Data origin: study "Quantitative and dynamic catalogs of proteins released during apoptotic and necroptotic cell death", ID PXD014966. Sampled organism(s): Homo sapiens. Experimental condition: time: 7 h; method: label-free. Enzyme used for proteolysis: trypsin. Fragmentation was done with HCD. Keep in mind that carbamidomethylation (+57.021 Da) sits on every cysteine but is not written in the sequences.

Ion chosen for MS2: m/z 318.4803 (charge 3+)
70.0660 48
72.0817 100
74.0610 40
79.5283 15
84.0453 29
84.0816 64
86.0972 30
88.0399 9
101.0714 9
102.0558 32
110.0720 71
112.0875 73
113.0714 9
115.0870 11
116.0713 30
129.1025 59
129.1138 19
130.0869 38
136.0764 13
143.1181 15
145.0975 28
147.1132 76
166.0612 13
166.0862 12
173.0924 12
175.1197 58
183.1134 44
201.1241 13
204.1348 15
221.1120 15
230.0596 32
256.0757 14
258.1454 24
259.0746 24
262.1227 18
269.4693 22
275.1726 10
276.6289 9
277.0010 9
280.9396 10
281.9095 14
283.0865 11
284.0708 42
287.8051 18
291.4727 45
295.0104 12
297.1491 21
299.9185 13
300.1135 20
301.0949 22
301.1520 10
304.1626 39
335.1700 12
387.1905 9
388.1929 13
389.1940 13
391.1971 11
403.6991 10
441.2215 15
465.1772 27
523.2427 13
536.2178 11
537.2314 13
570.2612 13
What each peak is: 175.1197 [y1 +R]; 304.1626 [y2 +E]; 441.2215 [y3 +H]; 221.1120 [y3^2+]; 570.2612 [y4 +E]; 335.1700 [y5^2+ +V]; 403.6991 [y6^2+ +H]; 269.4693 [y6^3+]; 276.6289 [y4-H2O^2+]; 297.1491 [prec-CH4SO^3+]; 72.0817 [imm. V]; 84.0453 [imm. E-H2O]; 102.0558 [imm. E]; 110.0720 [imm. H]; 112.0875 [imm. R-NH3]; 129.1138 [imm. R]
Possible peptides:
* M(+15.99)HVEHER (confident, 99%)
Modifications: oxidation on M1; Molecular formula: C38H60N14O13S; Monoisotopic mass: 952.4185 Da; Precursor error: +0.6 ppm; Share of listed intensity explained: 34%